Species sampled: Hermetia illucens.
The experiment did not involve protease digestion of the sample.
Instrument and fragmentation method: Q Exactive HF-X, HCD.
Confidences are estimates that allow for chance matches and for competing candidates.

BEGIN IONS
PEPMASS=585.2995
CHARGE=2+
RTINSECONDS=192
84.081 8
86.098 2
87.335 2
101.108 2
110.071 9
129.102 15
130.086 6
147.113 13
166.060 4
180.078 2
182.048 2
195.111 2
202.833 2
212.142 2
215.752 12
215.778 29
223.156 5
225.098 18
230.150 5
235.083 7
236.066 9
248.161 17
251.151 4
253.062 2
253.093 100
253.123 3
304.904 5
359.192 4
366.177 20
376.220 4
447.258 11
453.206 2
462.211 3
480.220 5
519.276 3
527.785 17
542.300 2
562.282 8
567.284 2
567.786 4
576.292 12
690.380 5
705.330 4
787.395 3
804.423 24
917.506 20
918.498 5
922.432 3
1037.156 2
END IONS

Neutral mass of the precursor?
1168.584 Da, from (m/z − 1.00728) × 2.

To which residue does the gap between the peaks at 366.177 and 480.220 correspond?
The spacing comes out at 114.043. That corresponds to asparagine (N), residue mass 114.043.

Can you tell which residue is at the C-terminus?
Lysine, written K.

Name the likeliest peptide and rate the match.
DHINKDAQTK (confidence 0.99)

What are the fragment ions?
{"y1": 147.113, "y2": 248.161, "y3": 376.220, "y4": 447.258, "y5": 562.282, "y6": 690.380, "y7": 804.423, "y8": 917.506, "y9++": 527.785, "b2": 253.093, "b3": 366.177, "b4": 480.220, "b8": 922.432, "y1-H2O": 129.102, "y1-NH3": 130.086, "y2-H2O": 230.150, "y3-NH3": 359.192, "y7-NH3": 787.395, "y9-NH3++": 519.276, "b2-H2O": 235.083, "b4-H2O": 462.211, "b6-H2O": 705.330, "b8-NH3++": 453.206, "a2": 225.098, "precursor-H2O++": 576.292, "internal HI-CO": 223.156, "internal HI": 251.151, "imm(K-NH3)": 84.081, "imm(L/I)": 86.098, "imm(K)": 101.108, "imm(H)": 110.071}

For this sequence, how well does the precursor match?
The theoretical m/z is 585.2991, which gives an error of +0.7 ppm.